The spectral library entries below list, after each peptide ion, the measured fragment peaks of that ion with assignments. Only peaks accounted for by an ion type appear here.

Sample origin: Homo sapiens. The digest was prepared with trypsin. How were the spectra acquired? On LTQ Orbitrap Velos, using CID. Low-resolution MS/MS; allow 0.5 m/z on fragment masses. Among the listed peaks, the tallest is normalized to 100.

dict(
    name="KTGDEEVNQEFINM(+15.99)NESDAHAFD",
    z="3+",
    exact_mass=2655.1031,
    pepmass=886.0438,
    mzs=[633.70, 675.36, 690.31, 759.32, 762.30, 828.45, 873.41, 1005.51, 1006.45, 1153.33, 1266.47, 1267.52, 1277.59, 1390.67, 1391.59],
    intensities=[75.5, 57.1, 68.0, 56.7, 93.5, 88.7, 77.9, 81.1, 44.4, 48.3, 100.0, 65.6, 76.6, 62.8, 59.1],
    label=["y11^2+", "y6", "y12^2+", "b7", "y7", "y14^2+", "b8", "y9", "y9 isotope", "b20^2+", "y11", "y11 isotope", "b11", "b12", "b12 isotope"]
)
Reliability: firm

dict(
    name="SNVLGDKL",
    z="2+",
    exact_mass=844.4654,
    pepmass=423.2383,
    mzs=[132.16, 185.17, 201.99, 260.14, 283.06, 301.16, 375.20, 386.30, 397.19, 414.49, 432.25, 433.25, 453.16, 545.36, 546.35, 586.43, 587.52, 644.43, 645.49, 714.39, 715.32],
    intensities=[6.7, 5.5, 48.2, 5.1, 8.2, 68.5, 8.1, 5.8, 16.5, 99.3, 85.9, 12.1, 2.9, 100.0, 27.0, 10.6, 2.6, 37.0, 8.2, 29.9, 6.0],
    label=["y1", "b2-NH3", "b2", "y2", "b3-H2O", "b3", "y3", "a4", "b4-NH3", "prec-H2O^2+", "y4", "y4 isotope", "b5-H2O", "y5", "y5 isotope", "b6", "b6 isotope", "y6", "y6 isotope", "b7", "b7 isotope"]
)
Reliability: firm

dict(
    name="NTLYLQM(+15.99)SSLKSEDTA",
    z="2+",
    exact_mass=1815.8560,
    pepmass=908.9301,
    mzs=[492.50, 650.44, 763.47, 863.48, 864.54, 880.43, 899.98, 967.71, 1054.66, 1084.68, 1085.59, 1167.79, 1295.76, 1325.90, 1382.90, 1488.93, 1512.05, 1513.19],
    intensities=[25.2, 23.5, 14.9, 17.9, 100.0, 14.6, 31.9, 13.0, 14.1, 19.9, 14.4, 26.1, 21.0, 14.9, 21.9, 12.9, 19.5, 13.1],
    label=["b4", "y6", "y7", "b7-NH3", "b15^2+", "b7", "prec-H2O^2+", "b8", "b9", "y10", "y10 isotope", "b10", "b11", "y12", "b12", "y13", "b13", "b13 isotope"]
)
Reliability: firm

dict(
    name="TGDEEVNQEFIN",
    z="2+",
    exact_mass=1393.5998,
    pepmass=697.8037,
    mzs=[274.39, 522.53, 613.53, 631.62, 688.69, 745.65, 764.56, 863.61, 1002.44, 1149.81, 1262.58],
    intensities=[15.9, 20.7, 24.1, 71.1, 94.5, 17.7, 100.0, 22.6, 45.6, 60.4, 79.2],
    label=["b3", "y4", "b6-H2O", "b6", "prec-H2O^2+", "b7", "y6", "y7", "b9", "b10", "b11"]
)
Reliability: firm

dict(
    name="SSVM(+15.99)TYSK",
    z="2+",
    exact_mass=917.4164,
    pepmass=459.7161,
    mzs=[174.96, 234.22, 256.21, 372.71, 397.08, 403.10, 404.24, 416.20, 421.26, 450.92, 498.22, 499.38, 627.38, 645.24, 667.39, 744.32],
    intensities=[8.9, 6.1, 9.7, 38.3, 9.0, 4.6, 1.6, 3.7, 6.5, 100.0, 22.9, 4.2, 2.4, 36.9, 3.2, 35.8],
    label=["b2", "y2", "b3-H2O", "y6^2+", "y3", "b4-H2O", "b4-H2O isotope", "y7^2+", "b4", "prec-H2O^2+", "y4", "y4 isotope", "y5-H2O", "y5", "b6-H2O", "y6"]
)
Reliability: firm